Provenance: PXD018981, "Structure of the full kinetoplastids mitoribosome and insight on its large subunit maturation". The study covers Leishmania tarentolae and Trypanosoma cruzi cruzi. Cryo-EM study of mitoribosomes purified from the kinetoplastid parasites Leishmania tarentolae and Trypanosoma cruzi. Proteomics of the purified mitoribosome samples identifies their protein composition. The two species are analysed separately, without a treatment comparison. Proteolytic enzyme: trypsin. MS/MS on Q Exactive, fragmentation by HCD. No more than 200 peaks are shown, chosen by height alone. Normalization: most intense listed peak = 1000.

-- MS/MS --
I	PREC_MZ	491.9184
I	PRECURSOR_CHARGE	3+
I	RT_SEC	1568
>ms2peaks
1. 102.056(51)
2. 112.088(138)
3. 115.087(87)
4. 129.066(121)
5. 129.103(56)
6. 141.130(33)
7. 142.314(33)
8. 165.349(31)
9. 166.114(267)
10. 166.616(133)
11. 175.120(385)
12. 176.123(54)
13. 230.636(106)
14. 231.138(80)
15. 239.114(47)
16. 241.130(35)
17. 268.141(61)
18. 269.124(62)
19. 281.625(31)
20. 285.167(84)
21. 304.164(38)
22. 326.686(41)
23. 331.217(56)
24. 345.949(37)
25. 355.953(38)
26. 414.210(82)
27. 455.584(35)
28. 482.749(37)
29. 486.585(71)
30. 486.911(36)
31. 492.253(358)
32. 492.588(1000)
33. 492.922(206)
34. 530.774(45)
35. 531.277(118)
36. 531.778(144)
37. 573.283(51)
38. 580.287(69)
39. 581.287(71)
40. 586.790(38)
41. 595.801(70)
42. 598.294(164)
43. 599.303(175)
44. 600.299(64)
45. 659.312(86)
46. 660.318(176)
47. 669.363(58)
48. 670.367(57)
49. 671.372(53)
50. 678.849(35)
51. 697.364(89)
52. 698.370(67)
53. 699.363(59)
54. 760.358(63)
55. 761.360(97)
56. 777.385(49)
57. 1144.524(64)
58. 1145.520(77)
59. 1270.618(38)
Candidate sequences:
1. GAREPSVTSEERR [almost certain, 99%]
Molecular formula: C58H100N22O23
Calculated mass: 1472.7332 Da
Error: +0.1 ppm
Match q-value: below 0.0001
From protein: Fungal lipase-type domain-containing protein (LtaPh_3521900, A0A640KYU5)
Measured neutral mass: 1472.733 Da
Order taken from the database: G1-A2, P5-S6, T8-E10
Peak labels: 102.056 is imm. E; 112.088 is imm. R-NH3; 129.066 is b2; 166.114 is y2^2; 166.616 is y2^2 13C; 175.120 is y1; 176.123 is y1 13C; 230.636 is y3^2; 268.141 is b3-NH3; 285.167 is b3; 331.217 is y2; 414.210 is b4; 530.774 is y9^2; 580.287 is b6-H2O; 598.294 is b6; 659.312 is y5-NH3; 697.364 is b7; 698.370 is b7 13C; 760.358 is y6-NH3; 777.385 is y6